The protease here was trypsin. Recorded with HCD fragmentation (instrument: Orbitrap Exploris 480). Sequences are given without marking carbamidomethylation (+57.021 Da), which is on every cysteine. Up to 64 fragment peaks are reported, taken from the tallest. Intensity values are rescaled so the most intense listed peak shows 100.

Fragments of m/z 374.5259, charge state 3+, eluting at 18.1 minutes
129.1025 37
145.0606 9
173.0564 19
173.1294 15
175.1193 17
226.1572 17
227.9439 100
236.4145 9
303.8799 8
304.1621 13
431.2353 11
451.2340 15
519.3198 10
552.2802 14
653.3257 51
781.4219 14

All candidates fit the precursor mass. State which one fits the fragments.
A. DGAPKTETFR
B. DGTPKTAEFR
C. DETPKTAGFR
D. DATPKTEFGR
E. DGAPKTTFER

Answer: E

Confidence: firm, 99%
Peaks accounted for:
175.1193,y(1)
304.1621,y(2)
451.2340,y(3)
552.2802,y(4)
653.3257,y(5)
781.4219,y(6)
173.0564,b(2)
145.0606,a(2)
226.1572,int. PK